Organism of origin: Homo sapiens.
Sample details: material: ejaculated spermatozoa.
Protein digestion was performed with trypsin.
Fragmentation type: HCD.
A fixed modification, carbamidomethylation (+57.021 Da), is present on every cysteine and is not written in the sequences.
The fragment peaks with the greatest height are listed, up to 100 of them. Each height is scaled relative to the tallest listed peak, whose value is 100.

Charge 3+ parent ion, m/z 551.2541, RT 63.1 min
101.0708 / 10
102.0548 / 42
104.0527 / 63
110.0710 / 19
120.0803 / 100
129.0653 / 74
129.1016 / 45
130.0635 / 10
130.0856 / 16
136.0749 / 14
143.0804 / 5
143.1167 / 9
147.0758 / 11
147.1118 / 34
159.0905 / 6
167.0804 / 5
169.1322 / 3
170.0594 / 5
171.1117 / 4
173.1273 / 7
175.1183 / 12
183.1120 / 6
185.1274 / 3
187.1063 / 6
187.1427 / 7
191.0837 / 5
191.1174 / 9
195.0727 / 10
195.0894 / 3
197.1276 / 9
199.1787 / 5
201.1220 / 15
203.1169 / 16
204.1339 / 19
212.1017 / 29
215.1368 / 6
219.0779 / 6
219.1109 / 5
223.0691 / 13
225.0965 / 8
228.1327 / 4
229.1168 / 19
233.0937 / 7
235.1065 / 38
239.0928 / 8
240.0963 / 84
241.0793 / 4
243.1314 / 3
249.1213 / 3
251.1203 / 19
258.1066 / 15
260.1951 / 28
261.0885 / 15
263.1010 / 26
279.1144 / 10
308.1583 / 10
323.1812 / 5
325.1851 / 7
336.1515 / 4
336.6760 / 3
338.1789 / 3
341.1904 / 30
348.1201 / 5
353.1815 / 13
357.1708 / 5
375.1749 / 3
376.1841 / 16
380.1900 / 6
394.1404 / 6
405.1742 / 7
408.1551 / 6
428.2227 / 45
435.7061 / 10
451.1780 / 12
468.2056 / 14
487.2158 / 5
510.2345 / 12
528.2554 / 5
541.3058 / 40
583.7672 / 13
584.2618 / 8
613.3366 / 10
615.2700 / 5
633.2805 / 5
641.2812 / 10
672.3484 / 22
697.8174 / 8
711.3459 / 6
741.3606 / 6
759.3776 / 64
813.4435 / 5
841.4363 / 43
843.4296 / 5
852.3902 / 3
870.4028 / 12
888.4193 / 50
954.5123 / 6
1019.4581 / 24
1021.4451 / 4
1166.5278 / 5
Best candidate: EQLDFMESMLSHGK (prob. 0.99)
Mods: none
Theoretical neutral mass: 1650.7382 Da
Mass error: +1.4 ppm
Explained intensity: 70%
Cleavages seen: 12 of 13
Species: Homo sapiens
Observed mass: 1650.740 Da
Order taken from the database: E1-Q2
Peak labels: 147.1118 y1; 204.1339 y2; 341.1904 y3; 428.2227 y4; 541.3058 y5; 672.3484 y6; 336.6760 y6^2; 759.3776 y7; 380.1900 y7^2; 888.4193 y8; 1019.4581 y9; 510.2345 y9^2; 1166.5278 y10; 583.7672 y10^2; 641.2812 y11^2; 697.8174 y12^2; 258.1066 b2; 633.2805 b5; 129.1016 y1-18; 130.0856 y1-17; 187.1063 y2-17; 323.1812 y3-18; 741.3606 y7-18; 870.4028 y8-18; 435.7061 y8-18^2; 240.0963 b2-18; 241.0793 b2-17; 353.1815 b3-18; 468.2056 b4-18; 615.2700 b5-18; 102.0548 a1; 173.1273 internal LS-28; 183.1120 internal LS-18; 191.0837 internal SM-28; 201.1220 internal LS; 219.0779 internal SM; 225.0965 internal SH; 229.1168 internal LD; 233.0937 internal ME-28; 235.1065 internal DF-28; 251.1203 internal FM-28; 261.0885 internal ME; 263.1010 internal DF; 279.1144 internal FM; 338.1789 internal LSH; 348.1201 internal MES; 376.1841 internal LDF; 394.1404 internal DFM; 408.1551 internal FME; 101.0708 imm. Q; 104.0527 imm. M; 110.0710 imm. H; 120.0803 imm. F